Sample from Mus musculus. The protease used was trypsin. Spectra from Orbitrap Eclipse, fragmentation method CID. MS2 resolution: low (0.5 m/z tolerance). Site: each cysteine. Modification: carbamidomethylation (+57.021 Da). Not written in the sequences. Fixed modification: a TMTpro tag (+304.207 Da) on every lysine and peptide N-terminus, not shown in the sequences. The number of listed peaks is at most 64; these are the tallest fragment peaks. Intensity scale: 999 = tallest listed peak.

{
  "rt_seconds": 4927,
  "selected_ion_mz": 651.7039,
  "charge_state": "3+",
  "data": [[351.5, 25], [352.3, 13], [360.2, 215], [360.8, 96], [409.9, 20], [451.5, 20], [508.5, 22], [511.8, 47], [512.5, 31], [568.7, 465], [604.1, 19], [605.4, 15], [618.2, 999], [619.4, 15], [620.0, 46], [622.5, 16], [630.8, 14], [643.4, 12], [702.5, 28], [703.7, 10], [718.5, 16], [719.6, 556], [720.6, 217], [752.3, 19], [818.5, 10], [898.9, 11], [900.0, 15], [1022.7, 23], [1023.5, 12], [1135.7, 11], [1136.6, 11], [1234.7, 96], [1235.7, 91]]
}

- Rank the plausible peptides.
  - QTEMVELVPNGK | 99%

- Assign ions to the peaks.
  618.2 is b8^2+; 719.6 is y4; 568.7 is b7^2+; 720.6 is y4 isotope; 360.2 is y4^2+; 1234.7 is b8; 1235.7 is b8 isotope; 511.8 is b6^2+; 1022.7 is b6; 508.5 is y2; 451.5 is y1; 1023.5 is b6 isotope; 1135.7 is b7

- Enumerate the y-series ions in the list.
  y1, y2 and y4.

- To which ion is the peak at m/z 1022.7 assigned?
  The peak at m/z 1022.7 is b6: the first 6 residues (QTEMVE), charge 1+.

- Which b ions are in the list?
  b6, b7 and b8.